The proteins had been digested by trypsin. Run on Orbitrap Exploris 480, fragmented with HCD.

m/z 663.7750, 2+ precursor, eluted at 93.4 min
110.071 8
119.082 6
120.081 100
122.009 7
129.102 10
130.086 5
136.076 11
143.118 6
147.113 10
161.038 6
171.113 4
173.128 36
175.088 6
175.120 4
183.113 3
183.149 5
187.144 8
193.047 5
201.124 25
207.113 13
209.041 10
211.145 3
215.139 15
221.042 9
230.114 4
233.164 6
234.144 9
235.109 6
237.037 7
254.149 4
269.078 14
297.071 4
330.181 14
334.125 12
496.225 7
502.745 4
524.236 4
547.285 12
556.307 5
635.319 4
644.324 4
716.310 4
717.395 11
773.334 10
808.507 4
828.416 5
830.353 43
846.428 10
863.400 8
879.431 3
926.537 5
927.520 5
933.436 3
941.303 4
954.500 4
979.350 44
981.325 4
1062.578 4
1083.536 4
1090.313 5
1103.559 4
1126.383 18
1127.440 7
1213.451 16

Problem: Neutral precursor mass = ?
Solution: The value is 1325.535 Da, the product of (m/z − 1.00728) and 2.

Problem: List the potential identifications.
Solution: {"LSFC(+45.99)GGGYC(+45.99)ISK": "very strong"}

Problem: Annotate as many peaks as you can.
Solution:
F immonium 120.081
y1-H2O 129.102
y1-NH3 130.086
Y immonium 136.076
y1 147.113
a2 173.128
b2-H2O 183.113
b2 201.124
SF-CO internal 207.113
y2 234.144
SF internal 235.109
FC(+45.99)-CO internal 269.078
FC(+45.99) internal 297.071
b3-H2O 330.181
y4 496.225
y6 716.310
y7 773.334
y8 830.353
y9 979.350
y11 1213.451

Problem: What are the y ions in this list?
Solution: y1, y2, y4, y6, y7, y8, y9 and y11.